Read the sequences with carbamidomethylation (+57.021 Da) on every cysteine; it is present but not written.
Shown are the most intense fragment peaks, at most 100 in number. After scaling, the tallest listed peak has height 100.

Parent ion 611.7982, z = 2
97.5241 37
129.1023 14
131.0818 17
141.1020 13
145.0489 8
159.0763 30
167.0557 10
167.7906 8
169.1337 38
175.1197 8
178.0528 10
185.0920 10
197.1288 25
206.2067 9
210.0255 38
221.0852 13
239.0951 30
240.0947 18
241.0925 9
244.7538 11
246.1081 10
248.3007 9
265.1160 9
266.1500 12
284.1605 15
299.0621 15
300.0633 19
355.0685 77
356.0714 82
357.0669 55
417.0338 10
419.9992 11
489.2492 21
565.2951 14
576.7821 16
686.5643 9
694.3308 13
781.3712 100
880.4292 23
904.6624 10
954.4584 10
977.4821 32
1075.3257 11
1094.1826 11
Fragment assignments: y7+ = 781.3712, y9+ = 977.4821, b2+ = 159.0763, y8+ = 880.4292, y9++ = 489.2492, a2+ = 131.0818, int. SPV = 284.1605, y5+ = 565.2951, y6+ = 694.3308, int. SPV-H2O = 266.1500, b3+ = 246.1081, y1+ = 175.1197
ID: SASPVSESTTTR (prob. 99%)
Monoisotopic mass: 1221.5837 Da; Mass error: -1.5 ppm; Order taken from the database: S1-A2, S8-T11

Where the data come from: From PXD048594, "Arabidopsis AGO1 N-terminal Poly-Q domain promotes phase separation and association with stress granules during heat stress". Organism of origin: Arabidopsis thaliana. Sample details: material: seedlings, GFP immunoprecipitate. Proteins were cut into peptides with trypsin. The mass spectrometer used for acquisition was Q Exactive Plus.